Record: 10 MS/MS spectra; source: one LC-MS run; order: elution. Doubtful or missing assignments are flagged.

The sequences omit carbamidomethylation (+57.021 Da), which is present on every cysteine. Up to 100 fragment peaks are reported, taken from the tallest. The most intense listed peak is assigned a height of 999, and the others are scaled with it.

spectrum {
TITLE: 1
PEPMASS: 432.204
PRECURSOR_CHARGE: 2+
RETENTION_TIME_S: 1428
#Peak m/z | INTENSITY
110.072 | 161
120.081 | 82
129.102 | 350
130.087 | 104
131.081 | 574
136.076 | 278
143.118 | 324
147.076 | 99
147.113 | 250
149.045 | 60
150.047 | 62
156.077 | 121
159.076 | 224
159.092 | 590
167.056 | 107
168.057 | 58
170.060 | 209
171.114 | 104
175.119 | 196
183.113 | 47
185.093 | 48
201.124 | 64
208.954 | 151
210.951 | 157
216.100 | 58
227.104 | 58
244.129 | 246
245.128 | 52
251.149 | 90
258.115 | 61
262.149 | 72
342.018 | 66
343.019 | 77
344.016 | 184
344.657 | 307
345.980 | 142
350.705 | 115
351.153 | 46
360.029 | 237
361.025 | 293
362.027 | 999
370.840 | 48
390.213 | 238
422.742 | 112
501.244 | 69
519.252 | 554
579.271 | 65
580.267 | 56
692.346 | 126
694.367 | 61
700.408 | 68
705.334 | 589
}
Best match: SAWEQSR
Estimated confidence: firm
Runners-up: -
From protein: Filaggrin (FLG, P20930); Observed mass: 862.393 Da; Specificity: one end was not made by the enzyme; Order taken from the database: S1-A2
Peaks accounted for:
131.081 → a2
159.076 → b2
159.092 → W immonium
175.119 → y1
245.128 → y2-NH3
262.149 → y2
344.657 → y5-NH3 2+
390.213 → y3
501.244 → y4-H2O
519.252 → y4
705.334 → y5

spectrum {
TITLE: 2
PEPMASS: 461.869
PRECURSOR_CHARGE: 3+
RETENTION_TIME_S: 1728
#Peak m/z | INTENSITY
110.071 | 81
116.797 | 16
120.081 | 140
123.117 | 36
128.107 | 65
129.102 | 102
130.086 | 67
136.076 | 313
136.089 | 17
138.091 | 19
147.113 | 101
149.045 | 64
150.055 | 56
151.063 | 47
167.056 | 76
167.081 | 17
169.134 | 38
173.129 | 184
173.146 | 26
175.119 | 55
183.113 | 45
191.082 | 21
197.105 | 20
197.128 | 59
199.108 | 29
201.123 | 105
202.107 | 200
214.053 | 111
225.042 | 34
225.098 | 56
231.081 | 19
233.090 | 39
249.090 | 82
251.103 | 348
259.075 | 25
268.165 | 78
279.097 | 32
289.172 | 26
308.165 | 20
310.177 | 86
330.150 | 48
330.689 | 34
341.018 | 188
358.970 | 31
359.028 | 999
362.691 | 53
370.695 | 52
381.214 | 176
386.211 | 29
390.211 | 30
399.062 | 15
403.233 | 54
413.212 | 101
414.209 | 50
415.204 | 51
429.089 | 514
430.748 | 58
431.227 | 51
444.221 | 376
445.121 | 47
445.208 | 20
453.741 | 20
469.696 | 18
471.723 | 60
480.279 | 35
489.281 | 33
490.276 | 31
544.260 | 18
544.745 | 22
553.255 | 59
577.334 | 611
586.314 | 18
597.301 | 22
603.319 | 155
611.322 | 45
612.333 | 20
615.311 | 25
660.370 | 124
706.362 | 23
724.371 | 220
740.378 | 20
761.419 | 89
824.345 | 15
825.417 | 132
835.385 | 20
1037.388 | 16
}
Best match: DYYDSHNVNTR
Estimated confidence: firm
Runners-up: -
From protein: Alpha-actinin-4 (ACTN4, O43707); Observed mass: 1382.585 Da; Specificity: one end was not made by the enzyme; Order taken from the database: D1-Y2, N9-T10
Peaks accounted for:
110.071 → H immonium
136.076 → Y immonium
175.119 → y1
251.103 → a2
279.097 → b2
370.695 → y6 2+
390.211 → y3
414.209 → y7 2+
471.723 → y8 2+
489.281 → y4
544.745 → y9-NH3 2+
553.255 → y9 2+
603.319 → y5
740.378 → y6

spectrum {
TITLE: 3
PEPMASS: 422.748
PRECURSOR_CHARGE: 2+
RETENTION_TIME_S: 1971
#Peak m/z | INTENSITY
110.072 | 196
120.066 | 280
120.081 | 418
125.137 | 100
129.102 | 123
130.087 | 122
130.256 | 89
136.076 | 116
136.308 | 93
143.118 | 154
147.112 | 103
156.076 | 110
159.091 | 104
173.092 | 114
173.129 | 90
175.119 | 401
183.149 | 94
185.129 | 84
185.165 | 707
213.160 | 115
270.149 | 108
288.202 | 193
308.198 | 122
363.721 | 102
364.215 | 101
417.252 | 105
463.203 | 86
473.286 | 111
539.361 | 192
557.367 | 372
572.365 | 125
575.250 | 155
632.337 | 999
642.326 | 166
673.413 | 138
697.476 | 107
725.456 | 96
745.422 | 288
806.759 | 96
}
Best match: VLTNELR
Estimated confidence: good
Runners-up: -
From protein: Proteasome subunit alpha type-4 (PSMA4, P25789); Observed mass: 843.481 Da; Specificity: one end was not made by the enzyme; Order taken from the database: T3-E5
Peaks accounted for:
175.119 → y1
185.165 → a2
213.160 → b2
288.202 → y2
632.337 → y5
745.422 → y6

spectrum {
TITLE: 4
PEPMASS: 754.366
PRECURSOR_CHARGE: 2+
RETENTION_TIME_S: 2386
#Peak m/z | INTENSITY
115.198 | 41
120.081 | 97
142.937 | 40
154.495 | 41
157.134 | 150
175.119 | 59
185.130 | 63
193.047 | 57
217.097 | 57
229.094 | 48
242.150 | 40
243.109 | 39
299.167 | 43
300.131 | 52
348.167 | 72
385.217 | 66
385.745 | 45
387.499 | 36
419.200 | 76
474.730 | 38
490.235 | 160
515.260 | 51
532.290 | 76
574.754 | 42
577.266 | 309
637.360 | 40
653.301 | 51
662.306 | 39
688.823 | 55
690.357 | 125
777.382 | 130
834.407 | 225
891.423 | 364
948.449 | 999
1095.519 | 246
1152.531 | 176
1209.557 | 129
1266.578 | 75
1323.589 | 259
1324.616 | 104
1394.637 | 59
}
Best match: LAGGGGFGGGSLSGGGGSR
Estimated confidence: firm
Runners-up: -
From protein: Keratin, type I cytoskeletal 15 (KRT15, P19012); Observed mass: 1506.717 Da; Specificity: one end was not made by the enzyme; Order taken from the database: G14-S18
Peaks accounted for:
120.081 → F immonium
157.134 → a2
175.119 → y1
185.130 → b2
229.094 → internal GGGG
242.150 → b3
243.109 → internal AGGG
299.167 → b4
474.730 → y12 2+
490.235 → y6
577.266 → y7
653.301 → y17-H2O 2+
662.306 → y17 2+
688.823 → y18-H2O 2+
690.357 → y8
777.382 → y9
834.407 → y10
891.423 → y11
948.449 → y12
1095.519 → y13
1152.531 → y14
1209.557 → y15
1266.578 → y16
1323.589 → y17
1394.637 → y18

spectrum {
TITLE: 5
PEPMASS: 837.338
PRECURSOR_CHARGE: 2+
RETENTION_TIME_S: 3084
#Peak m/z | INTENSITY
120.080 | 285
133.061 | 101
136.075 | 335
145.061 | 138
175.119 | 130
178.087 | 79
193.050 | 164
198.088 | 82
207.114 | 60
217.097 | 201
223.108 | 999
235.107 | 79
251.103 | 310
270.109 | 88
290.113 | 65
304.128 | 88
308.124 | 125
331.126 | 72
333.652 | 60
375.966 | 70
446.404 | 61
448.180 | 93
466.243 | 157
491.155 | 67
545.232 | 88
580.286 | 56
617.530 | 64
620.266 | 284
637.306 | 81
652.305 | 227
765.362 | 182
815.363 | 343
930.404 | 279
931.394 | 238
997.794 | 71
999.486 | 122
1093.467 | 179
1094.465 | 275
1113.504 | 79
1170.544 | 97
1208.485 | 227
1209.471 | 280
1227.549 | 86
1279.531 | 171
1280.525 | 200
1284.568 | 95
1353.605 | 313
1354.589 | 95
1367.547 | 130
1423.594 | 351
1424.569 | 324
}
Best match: SYGSADYDYGESGFR
Estimated confidence: firm
Runners-up: -
From protein: Filaggrin (FLG, P20930); Observed mass: 1672.661 Da; Specificity: one end was not made by the enzyme; Order taken from the database: S1-Y2, G10-E11, S12-F14
Peaks accounted for:
120.080 → F immonium
136.075 → Y immonium
145.061 → internal GS
175.119 → y1
223.108 → a2
251.103 → b2
290.113 → b3-H2O
308.124 → b3
331.126 → internal GSAD
448.180 → b5-H2O
466.243 → y4
652.305 → y6
815.363 → y7
930.404 → y8
1093.467 → y9
1208.485 → y10
1279.531 → y11
1280.525 → y11 M+1
1423.594 → y13

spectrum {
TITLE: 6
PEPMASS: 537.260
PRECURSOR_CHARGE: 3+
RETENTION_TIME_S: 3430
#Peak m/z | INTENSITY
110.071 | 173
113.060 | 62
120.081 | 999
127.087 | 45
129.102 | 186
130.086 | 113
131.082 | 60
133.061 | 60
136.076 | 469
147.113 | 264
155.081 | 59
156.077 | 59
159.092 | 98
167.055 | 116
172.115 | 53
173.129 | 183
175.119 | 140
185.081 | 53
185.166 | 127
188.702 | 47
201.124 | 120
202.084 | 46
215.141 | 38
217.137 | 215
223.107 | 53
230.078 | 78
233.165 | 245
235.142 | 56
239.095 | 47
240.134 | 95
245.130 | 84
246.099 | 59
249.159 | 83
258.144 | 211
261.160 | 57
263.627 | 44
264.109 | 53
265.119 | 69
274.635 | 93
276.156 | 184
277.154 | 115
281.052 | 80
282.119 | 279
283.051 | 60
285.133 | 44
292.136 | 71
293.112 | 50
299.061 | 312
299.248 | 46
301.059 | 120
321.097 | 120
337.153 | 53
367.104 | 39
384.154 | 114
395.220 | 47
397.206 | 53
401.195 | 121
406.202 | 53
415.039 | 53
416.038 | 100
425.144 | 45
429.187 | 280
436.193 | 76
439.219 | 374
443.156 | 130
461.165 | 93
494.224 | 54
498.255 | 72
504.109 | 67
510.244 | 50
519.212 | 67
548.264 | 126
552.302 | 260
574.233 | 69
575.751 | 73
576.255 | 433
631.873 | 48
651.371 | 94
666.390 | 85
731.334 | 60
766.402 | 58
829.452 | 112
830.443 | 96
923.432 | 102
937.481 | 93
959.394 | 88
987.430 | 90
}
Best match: GSHFFPGNN(deam)VIYEK
Estimated confidence: good
Runners-up: GSHFFPGN(deam)NVIYEK [speculative]
From protein: Protein POF1B (POF1B, Q8WVV4); Observed mass: 1608.758 Da; Order taken from the database: G1-H3, G7-N8
Peaks accounted for (top candidate):
110.071 → H immonium
120.081 → F immonium
127.087 → internal PG-CO
129.102 → y1-H2O
130.086 → y1-NH3
136.076 → Y immonium
147.113 → y1
155.081 → internal PG
202.084 → internal NN(deam)-CO
230.078 → internal NN(deam)
245.130 → internal FP
249.159 → internal IY-CO
258.144 → y2-H2O
264.109 → b3-H2O
265.119 → internal YE-CO
276.156 → y2
277.154 → internal IY
282.119 → b3
285.133 → internal HF
293.112 → internal YE
337.153 → b6 2+
384.154 → internal PGNN(deam)
401.195 → a4
429.187 → b4
439.219 → y3
548.264 → a5
552.302 → y4
576.255 → b5
651.371 → y5
766.402 → y6
959.394 → b9

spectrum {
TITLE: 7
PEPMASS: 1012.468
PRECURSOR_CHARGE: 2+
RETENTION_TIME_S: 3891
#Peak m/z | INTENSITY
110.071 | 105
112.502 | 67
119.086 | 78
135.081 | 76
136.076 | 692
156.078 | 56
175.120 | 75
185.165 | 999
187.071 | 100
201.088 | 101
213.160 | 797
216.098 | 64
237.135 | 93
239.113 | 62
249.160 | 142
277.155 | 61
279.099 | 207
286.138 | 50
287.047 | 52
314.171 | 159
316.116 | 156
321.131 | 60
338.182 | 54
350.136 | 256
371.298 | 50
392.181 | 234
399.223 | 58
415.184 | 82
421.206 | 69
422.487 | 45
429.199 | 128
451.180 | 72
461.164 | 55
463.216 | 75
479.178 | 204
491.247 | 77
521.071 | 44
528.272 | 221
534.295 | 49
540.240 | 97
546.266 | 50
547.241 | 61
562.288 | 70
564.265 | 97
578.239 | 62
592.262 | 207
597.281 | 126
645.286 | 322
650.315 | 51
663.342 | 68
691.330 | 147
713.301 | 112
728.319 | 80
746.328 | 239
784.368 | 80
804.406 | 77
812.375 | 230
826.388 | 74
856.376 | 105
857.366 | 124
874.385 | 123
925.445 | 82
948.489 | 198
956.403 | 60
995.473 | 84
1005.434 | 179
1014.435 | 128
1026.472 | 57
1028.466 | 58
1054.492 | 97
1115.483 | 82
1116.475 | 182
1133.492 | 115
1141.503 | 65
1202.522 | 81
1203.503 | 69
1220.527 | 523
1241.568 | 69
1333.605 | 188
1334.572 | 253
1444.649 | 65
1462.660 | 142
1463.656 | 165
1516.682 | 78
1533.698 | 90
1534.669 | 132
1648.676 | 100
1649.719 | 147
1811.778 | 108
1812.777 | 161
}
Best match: VLYDAELSQMQTHVSDTS
Estimated confidence: firm
Runners-up: -
From protein: Keratin, type II cytoskeletal 4 (KRT4, P19013); Observed mass: 2022.921 Da; Specificity: one end was not made by the enzyme; Order taken from the database: V1-L2, Y3-D4, H13-S18
Peaks accounted for:
110.071 → H immonium
136.076 → Y immonium
185.165 → a2
187.071 → internal DA
201.088 → internal AE
213.160 → b2
216.098 → internal SQ
237.135 → internal HV
239.113 → internal TH
249.160 → internal LY-CO
277.155 → internal LY
279.099 → internal YD
314.171 → internal AEL
316.116 → internal DAE
338.182 → internal THV
350.136 → internal YDA
392.181 → internal LYD
429.199 → internal DAEL
463.216 → internal LYDA
479.178 → internal YDAE
491.247 → b4
534.295 → a5
562.288 → b5
645.286 → y6
691.330 → b6
728.319 → y7-H2O
746.328 → y7
804.406 → b7
856.376 → y8-H2O
857.366 → y8-NH3
874.385 → y8
1005.434 → y9
1115.483 → y10-H2O
1116.475 → y10-NH3
1133.492 → y10
1202.522 → y11-H2O
1203.503 → y11-NH3
1220.527 → y11
1333.605 → y12
1444.649 → y13-H2O
1462.660 → y13
1463.656 → y13 M+1
1533.698 → y14
1811.778 → y16
1812.777 → y16 M+1

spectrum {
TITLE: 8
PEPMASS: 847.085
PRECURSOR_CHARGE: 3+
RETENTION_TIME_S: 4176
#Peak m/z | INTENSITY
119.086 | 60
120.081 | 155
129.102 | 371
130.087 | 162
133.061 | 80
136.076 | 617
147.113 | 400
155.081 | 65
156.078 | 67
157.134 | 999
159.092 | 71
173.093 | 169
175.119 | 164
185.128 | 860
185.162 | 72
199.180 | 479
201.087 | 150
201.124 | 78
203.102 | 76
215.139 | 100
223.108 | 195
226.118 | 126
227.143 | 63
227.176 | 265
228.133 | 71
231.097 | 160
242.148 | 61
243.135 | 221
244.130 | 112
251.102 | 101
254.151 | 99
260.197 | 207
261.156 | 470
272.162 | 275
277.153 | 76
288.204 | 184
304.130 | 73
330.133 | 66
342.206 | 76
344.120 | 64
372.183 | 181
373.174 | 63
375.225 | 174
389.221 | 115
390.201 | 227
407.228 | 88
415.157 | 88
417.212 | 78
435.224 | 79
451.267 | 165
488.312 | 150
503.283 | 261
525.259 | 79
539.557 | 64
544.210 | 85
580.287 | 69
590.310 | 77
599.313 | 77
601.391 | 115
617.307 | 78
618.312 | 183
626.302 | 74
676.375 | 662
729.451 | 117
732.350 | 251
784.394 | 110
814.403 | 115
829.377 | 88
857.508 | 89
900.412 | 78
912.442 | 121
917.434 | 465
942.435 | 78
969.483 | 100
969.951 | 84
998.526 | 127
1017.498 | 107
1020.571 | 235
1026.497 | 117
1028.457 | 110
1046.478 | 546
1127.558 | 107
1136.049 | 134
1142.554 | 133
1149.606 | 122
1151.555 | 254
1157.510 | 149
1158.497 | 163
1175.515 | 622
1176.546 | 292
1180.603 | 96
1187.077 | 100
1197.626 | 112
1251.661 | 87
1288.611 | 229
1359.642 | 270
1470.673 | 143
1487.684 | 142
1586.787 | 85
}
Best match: unassigned
Observed mass: 2538.233 Da

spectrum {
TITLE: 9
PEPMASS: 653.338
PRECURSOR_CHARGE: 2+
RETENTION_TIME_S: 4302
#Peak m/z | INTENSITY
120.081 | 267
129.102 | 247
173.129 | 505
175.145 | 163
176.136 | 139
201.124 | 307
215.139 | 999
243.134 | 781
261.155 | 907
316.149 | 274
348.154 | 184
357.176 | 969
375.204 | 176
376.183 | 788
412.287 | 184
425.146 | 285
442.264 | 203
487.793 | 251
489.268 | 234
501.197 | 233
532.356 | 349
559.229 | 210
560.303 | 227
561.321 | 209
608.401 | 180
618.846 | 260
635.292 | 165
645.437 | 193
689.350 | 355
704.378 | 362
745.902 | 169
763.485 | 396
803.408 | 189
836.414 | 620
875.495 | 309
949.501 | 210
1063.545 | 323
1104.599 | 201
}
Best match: LENLFEALN(deam)NK
Estimated confidence: good
Runners-up: -
From protein: Caspase-14 (CASP14, P31944); Observed mass: 1304.661 Da; Order taken from the database: L1-E2, N10-K11
Peaks accounted for:
120.081 → F immonium
129.102 → y1-H2O
215.139 → a2
243.134 → b2
261.155 → y2
348.154 → internal FEA
357.176 → b3
375.204 → internal NLF
376.183 → y3
489.268 → y4
560.303 → y5
689.350 → y6
836.414 → y7
949.501 → y8
1063.545 → y9

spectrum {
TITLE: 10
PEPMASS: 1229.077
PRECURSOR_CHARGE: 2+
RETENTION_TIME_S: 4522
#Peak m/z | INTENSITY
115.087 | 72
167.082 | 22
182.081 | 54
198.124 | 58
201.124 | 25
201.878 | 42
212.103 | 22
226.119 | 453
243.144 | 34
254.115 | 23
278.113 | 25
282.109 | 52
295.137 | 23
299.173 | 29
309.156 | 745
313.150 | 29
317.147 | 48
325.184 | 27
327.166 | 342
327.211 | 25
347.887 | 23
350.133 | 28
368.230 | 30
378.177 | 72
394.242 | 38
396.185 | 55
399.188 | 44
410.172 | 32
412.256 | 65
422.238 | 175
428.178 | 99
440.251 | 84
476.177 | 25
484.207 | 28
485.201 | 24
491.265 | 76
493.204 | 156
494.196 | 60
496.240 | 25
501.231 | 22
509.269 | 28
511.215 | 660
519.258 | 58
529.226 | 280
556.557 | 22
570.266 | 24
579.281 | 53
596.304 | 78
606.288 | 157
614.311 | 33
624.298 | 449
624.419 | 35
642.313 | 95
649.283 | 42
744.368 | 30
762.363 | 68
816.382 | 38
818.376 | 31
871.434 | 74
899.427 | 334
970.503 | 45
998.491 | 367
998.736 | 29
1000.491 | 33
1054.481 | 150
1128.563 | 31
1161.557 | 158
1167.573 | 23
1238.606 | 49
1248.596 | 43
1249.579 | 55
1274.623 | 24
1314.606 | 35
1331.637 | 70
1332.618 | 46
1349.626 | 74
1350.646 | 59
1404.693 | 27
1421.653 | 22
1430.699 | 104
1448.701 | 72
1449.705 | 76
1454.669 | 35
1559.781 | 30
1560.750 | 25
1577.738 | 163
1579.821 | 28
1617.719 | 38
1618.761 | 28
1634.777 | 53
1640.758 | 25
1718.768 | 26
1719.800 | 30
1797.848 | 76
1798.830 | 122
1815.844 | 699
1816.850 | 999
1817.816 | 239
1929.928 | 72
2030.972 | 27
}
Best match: DSPQTIPTYTDALHVYSTVEGY
Estimated confidence: good
Runners-up: -
From protein: Caspase-14 (CASP14, P31944); Observed mass: 2456.139 Da; Specificity: one end was not made by the enzyme; Order taken from the database: D1-Q4, T10-D11, H14-G21
Peaks accounted for:
182.081 → y1
282.109 → b3-H2O
309.156 → internal PQT-H2O
313.150 → internal SPQ
327.166 → internal PQT
350.133 → y3-H2O
410.172 → b4-H2O
428.178 → b4
440.251 → internal PQTI
501.231 → a5
511.215 → b5-H2O
529.226 → b5
614.311 → a6
624.298 → b6-H2O
642.313 → b6
649.283 → internal PTYTDA
762.363 → b14-NH3 2+
899.427 → y8-H2O
1054.481 → y9
1167.573 → y10
1238.606 → y11
1454.669 → y13
1617.719 → y14
1718.768 → y15
1797.848 → y16-H2O
1815.844 → y16
1816.850 → y16 M+1

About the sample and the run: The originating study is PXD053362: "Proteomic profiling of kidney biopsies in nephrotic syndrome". Taxonomy: Homo sapiens. Protease used: trypsin. Fragmentation by HCD; spectra measured on Orbitrap Exploris 480.